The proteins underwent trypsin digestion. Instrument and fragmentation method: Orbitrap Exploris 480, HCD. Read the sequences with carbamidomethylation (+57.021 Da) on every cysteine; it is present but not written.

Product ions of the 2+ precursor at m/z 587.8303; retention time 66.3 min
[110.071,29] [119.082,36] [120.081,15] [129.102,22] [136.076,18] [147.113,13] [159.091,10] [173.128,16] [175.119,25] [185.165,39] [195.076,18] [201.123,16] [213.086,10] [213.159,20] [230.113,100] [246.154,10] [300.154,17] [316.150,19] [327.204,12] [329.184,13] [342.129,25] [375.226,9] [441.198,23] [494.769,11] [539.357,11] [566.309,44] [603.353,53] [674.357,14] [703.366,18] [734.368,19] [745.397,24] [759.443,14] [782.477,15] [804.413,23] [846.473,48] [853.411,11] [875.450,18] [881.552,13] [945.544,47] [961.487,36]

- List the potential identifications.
  TQVSGVPVM(+15.99)IK
P(correct): 99%

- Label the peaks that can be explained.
  230.113 -> b2, 603.353 -> y5, 846.473 -> y8, 945.544 -> y9, 129.102 -> y1-H2O, 782.477 -> y8-CH4SO, 759.443 -> y7, 329.184 -> b3, 147.113 -> y1, 539.357 -> y5-CH4SO, 213.086 -> b2-NH3